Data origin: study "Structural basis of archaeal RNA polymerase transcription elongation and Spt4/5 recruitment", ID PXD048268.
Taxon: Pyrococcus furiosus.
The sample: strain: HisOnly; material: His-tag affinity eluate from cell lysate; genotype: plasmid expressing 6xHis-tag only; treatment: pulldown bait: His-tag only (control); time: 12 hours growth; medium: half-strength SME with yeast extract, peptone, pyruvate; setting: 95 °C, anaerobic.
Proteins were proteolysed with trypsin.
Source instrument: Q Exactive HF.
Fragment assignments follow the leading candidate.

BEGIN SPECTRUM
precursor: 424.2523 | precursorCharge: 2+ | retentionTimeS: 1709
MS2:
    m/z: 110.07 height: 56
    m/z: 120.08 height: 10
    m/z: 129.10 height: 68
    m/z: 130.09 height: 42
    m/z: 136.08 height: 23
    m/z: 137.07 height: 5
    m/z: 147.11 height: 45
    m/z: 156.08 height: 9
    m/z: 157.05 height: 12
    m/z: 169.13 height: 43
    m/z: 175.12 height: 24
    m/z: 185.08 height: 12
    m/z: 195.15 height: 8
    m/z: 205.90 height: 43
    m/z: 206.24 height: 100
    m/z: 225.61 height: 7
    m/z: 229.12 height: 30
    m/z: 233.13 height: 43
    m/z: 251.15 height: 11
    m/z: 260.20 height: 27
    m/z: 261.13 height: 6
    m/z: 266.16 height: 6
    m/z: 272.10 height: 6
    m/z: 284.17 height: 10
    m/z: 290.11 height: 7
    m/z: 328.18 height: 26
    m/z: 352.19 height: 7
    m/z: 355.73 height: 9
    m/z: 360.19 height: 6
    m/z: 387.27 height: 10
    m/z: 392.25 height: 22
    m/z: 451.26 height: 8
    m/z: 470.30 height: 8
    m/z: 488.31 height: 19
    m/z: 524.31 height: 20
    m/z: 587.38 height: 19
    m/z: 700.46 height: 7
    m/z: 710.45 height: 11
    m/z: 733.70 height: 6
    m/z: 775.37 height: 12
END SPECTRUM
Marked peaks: 130.09 (y1-NH3); 147.11 (y1); 233.13 (a2); 260.20 (y2); 261.13 (b2); 360.19 (b3); 392.25 (p-CH4SO(2+)); 470.30 (y4-H2O); 488.31 (y4); 524.31 (b5-CH4SO); 587.38 (y5); 700.46 (y6)
ID: M(ox)LVEVLK (confidence 0.99)
Chemical formula: C38H70N8O11S; Calculated mass: 846.4885 Da; Share of listed intensity explained: 31%; Source protein: Ferritin-like-encapsulin shell fusion protein (enc, Q8U1L4); Protein's organism: Pyrococcus furiosus; Order taken from the database: E4-V5